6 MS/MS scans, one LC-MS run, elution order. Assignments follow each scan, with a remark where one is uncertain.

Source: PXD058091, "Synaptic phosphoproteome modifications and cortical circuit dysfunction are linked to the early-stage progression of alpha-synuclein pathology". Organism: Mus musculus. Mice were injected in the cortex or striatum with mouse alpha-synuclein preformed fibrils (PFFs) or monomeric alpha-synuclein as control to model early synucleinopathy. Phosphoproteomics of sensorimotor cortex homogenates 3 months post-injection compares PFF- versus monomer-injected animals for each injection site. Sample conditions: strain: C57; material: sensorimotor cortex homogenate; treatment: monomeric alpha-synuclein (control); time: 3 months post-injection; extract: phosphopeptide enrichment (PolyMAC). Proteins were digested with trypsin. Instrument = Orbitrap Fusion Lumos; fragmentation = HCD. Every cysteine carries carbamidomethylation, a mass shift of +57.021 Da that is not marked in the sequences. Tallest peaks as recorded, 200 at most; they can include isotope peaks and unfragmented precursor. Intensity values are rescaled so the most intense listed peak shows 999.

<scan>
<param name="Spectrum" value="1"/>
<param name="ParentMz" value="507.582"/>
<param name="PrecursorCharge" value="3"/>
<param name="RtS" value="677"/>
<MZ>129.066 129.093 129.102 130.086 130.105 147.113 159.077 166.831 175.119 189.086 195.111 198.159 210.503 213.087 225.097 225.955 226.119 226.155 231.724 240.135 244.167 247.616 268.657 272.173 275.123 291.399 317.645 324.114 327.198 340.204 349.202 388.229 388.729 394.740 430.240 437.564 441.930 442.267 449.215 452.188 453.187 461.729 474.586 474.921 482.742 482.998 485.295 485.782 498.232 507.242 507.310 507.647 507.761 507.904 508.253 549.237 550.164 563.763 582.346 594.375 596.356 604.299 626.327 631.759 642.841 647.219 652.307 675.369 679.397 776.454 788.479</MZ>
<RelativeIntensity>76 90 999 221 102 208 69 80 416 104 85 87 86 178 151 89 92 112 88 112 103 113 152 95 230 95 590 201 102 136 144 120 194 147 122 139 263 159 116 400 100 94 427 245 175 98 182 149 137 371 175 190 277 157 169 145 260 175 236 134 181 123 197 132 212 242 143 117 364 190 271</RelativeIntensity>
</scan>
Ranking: unidentified

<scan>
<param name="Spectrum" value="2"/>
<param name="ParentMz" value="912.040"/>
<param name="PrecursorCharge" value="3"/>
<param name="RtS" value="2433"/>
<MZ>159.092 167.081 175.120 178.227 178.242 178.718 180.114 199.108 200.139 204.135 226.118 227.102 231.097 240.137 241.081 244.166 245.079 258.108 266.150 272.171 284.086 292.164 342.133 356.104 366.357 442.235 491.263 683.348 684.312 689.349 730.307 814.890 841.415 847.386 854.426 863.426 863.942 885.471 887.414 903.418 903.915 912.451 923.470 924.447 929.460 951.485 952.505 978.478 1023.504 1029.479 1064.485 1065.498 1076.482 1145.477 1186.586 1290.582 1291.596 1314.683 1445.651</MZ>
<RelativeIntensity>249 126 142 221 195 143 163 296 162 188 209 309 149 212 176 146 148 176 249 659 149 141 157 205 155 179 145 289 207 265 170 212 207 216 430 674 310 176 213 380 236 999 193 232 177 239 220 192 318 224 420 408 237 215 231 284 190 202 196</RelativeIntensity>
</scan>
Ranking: unidentified

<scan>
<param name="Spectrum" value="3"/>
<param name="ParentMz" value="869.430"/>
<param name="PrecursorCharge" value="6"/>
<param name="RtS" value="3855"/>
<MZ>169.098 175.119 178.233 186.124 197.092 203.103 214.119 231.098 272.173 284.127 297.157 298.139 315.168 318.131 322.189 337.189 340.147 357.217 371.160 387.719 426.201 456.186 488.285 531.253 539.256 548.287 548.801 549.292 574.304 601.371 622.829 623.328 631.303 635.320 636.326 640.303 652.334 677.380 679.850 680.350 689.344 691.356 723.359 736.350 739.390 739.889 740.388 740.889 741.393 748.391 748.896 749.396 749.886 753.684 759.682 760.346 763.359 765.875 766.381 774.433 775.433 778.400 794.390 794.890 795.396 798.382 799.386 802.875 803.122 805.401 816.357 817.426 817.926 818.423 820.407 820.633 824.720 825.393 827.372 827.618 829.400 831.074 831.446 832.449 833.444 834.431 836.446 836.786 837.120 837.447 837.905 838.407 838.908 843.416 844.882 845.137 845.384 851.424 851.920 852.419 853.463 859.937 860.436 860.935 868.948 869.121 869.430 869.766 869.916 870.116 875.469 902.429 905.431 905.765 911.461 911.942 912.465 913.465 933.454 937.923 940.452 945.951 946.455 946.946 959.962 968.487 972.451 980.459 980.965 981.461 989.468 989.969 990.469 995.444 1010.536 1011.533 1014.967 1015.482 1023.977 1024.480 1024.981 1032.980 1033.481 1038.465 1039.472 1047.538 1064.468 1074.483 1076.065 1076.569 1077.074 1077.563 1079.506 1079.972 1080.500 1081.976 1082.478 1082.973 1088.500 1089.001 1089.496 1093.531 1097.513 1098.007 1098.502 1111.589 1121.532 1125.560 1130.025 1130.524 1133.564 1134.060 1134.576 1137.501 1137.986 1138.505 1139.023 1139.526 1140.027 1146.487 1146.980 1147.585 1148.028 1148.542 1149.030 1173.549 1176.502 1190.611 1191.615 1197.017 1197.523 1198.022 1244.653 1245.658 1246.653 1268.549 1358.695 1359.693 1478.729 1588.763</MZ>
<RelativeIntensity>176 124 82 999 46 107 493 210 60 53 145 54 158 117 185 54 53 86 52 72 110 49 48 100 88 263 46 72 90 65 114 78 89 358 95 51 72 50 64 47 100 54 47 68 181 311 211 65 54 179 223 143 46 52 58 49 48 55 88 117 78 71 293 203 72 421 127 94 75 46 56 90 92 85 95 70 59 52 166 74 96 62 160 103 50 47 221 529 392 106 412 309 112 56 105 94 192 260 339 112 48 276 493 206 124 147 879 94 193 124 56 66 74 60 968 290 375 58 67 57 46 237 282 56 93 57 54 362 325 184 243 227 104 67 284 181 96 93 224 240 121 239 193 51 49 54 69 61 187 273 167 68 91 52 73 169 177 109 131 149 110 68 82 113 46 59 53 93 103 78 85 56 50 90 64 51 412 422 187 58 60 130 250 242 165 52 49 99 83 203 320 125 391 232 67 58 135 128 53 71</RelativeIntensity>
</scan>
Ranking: unassigned

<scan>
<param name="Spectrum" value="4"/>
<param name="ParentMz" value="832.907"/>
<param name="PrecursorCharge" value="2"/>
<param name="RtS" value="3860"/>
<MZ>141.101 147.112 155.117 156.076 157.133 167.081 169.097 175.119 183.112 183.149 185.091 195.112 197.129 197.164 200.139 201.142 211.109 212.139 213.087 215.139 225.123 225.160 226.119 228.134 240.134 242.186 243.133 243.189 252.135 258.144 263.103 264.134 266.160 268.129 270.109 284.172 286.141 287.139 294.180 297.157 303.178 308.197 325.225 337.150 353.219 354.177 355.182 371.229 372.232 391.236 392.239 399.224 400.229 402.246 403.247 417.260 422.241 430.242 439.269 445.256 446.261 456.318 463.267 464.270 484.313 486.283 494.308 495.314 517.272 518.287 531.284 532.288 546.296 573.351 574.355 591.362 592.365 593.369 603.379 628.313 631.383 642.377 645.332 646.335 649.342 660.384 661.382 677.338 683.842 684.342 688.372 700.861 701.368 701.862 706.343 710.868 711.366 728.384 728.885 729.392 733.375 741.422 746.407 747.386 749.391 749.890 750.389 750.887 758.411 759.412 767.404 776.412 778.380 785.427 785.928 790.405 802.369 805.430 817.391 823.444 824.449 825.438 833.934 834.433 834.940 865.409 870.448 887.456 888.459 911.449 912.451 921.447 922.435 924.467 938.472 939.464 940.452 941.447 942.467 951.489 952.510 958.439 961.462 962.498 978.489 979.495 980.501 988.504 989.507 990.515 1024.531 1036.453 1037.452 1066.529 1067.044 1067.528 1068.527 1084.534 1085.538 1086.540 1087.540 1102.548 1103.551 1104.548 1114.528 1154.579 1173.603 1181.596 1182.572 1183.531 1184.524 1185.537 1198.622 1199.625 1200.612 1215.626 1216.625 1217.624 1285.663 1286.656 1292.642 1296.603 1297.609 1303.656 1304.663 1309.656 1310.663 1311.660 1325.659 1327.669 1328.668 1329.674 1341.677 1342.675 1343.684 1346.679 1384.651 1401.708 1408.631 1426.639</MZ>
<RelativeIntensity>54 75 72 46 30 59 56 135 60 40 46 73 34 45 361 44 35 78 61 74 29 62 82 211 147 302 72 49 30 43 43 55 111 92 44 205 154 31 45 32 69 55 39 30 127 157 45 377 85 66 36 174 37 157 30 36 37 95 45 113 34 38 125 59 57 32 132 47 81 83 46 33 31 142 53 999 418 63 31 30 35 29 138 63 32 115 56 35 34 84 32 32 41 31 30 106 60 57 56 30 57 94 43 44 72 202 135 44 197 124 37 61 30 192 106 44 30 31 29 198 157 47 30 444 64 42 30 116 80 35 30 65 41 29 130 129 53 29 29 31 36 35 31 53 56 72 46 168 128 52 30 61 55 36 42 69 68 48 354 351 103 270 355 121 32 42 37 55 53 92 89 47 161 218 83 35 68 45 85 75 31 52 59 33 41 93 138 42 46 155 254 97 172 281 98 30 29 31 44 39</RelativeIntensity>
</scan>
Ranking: no peptide assigned

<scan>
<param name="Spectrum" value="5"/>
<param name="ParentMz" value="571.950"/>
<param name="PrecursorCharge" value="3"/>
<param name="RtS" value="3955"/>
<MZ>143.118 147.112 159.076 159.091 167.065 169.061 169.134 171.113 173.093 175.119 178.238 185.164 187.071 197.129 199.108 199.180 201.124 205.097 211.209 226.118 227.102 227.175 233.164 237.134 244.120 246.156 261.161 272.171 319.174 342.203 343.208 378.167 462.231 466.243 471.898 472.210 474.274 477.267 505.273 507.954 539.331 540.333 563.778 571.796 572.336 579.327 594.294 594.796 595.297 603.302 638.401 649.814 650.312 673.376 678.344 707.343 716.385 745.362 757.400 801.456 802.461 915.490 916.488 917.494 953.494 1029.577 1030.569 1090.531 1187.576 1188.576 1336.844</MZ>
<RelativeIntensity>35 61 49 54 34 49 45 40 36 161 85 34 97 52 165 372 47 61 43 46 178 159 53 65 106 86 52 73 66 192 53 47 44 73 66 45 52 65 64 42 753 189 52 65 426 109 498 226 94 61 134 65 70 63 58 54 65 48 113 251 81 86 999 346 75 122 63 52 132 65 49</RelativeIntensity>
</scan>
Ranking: no reliable match
A peptide near this m/z would explain some peaks: LLDYVPIGPR (2+), giving y1 175.12, b2 227.18, y2 272.17, b3 342.20, y5 539.33, y6 638.40, y7 801.46, y8 916.49, y9 1029.58

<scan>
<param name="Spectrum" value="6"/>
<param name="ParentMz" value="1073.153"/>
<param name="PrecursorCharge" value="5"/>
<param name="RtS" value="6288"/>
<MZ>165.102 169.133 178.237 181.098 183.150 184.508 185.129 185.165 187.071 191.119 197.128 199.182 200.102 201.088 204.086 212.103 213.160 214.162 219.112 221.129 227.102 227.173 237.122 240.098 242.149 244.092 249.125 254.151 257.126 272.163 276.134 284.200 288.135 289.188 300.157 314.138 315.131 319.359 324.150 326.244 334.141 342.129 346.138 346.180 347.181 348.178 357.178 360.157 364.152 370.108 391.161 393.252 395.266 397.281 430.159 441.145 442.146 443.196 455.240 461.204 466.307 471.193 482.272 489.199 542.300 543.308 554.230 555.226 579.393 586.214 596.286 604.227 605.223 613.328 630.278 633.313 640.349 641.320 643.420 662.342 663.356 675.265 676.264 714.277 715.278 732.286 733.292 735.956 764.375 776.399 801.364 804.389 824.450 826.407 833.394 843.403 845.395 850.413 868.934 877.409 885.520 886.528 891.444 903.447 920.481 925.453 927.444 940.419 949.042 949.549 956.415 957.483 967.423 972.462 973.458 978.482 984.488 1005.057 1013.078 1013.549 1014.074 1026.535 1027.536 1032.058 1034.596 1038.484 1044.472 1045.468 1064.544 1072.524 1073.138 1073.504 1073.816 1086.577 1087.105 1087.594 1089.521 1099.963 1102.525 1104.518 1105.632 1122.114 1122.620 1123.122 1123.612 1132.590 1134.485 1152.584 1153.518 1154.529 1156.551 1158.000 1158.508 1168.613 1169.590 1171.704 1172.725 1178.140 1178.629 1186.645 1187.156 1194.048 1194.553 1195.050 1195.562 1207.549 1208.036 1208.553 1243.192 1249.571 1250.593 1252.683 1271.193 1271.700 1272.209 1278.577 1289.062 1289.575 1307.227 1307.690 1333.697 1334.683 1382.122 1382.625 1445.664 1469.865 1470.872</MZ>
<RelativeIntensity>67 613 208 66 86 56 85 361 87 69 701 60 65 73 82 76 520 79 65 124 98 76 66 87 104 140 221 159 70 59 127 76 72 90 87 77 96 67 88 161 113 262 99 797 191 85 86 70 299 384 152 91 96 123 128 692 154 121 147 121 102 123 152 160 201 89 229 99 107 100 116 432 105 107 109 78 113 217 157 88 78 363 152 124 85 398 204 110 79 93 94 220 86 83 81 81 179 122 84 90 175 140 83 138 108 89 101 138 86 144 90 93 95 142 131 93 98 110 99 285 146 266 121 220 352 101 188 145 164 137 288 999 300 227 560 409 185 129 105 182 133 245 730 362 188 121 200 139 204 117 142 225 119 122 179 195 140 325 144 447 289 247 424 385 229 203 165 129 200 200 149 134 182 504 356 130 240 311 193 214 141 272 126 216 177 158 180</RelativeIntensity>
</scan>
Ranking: not identified